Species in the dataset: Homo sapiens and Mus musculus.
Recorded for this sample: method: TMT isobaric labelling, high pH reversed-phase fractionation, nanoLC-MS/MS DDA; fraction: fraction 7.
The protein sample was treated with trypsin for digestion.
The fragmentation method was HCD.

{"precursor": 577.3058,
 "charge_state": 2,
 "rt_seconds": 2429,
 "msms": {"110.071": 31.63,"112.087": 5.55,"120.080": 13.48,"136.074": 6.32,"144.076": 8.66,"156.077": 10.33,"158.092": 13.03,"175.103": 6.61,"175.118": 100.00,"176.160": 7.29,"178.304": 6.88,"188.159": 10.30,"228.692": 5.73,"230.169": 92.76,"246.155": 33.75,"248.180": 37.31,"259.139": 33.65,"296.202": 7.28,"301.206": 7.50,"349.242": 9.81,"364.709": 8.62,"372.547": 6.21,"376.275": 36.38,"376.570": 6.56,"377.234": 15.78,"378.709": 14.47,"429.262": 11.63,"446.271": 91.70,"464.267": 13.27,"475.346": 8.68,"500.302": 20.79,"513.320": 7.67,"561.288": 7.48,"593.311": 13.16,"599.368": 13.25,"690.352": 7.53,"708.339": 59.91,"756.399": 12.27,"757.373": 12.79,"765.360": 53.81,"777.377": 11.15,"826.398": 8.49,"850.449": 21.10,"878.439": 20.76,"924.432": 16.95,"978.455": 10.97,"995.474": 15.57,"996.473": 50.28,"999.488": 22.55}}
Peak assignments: 175.118: y1 +R, 446.271: y4 +GIT, 561.288: y5 +D, 690.352: y6 +E, 777.377: y7 +S, 377.234: b1 +(tmt)-F, 464.267: b2 +S, 593.311: b3 +E, 708.339: b4 +D, 765.360: b5 +G, 878.439: b6 +I, 158.092: y1-NH3, 259.139: y2-NH3, 349.242: a1, 850.449: a6, 112.087: imm(R-NH3), 120.080: imm(F), 230.169: tag ion
Proposed sequence: (tmt)-FSEDGITR, confident
PTMs: a TMT 6/10/11-plex tag on the N-terminus | Theoretical neutral mass: 1152.5978 Da | Intensity explained: 56% | Cleavages seen: 7 of 7 | Protein: Kinase non-catalytic C-lobe domain-containing protein 1 (Kndc1, Q0KK55) | Taxon: Mus musculus | Observed mass: 1152.597 Da | Order not shown by the fragments: none